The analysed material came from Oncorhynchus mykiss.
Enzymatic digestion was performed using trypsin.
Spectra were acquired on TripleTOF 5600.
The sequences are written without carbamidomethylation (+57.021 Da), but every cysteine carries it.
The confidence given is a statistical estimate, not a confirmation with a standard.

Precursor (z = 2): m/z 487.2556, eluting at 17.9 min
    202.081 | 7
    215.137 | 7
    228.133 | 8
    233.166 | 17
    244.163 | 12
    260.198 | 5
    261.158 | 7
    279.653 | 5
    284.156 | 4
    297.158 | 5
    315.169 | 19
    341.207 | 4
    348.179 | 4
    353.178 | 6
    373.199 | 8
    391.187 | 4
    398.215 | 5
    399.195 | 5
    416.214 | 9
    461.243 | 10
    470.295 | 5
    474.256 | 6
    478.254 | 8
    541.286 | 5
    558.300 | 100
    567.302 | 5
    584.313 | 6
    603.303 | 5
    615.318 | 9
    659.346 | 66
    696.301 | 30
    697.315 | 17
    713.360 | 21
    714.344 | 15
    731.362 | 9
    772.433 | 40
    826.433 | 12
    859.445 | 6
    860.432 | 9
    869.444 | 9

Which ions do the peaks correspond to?
y4 461.243
y5 558.300
y5 2+ 279.653
y6 659.346
y7 772.433
b2 202.081
b3 315.169
b4 416.214
b6 584.313
b3-H2O 297.158
b4-NH3 399.195
precursor-H2O 2+ 478.254

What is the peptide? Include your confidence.
NSLTPASQR (99%)

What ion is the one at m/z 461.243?
The peak at m/z 461.243 is the ion y4, which here means the last 4 residues (ASQR), charge 1+.